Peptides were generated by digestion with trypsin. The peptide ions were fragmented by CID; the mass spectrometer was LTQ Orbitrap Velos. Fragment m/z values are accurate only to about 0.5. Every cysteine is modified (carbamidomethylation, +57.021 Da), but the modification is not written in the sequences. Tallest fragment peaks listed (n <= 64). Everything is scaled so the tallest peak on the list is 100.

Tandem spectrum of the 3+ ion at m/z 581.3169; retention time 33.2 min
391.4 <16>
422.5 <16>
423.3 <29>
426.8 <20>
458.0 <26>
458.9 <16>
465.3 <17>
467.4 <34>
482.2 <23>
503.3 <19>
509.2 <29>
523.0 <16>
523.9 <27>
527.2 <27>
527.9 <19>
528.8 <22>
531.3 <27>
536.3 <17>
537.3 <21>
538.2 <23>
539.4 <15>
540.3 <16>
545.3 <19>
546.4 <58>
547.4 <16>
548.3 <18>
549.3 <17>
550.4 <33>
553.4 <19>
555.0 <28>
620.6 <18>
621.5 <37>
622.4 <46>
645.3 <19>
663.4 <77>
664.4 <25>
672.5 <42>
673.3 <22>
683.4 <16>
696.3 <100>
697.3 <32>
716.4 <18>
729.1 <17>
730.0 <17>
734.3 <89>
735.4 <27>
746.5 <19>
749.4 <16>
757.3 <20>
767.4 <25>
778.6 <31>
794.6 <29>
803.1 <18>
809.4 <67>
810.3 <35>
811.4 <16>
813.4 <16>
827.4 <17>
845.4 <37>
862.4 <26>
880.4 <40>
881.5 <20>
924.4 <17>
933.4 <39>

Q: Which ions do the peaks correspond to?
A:
ion	m/z
y4	527.2
y5 +K(+8)	663.4
y6 +A	734.3
y7 +Q	862.4
y8 +A	933.4
y8^2+	467.4
y9^2+ +L	523.9
b6	696.3
b7 +L	809.4
b8 +A	880.4
b10^2+ +QA	540.3
b14^2+	794.6
y4-H2O	509.2
y6-H2O	716.4
y5-H2O or y11^2+	645.3
y5 M+1	664.4
b6 M+1	697.3
y6 M+1	735.4
b7 M+1	810.3
b8 M+1	881.5

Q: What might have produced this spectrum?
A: ASR(+10)EEILAQAK(+8)ENEK(+8)
Estimated confidence: 99%
Alternatives: none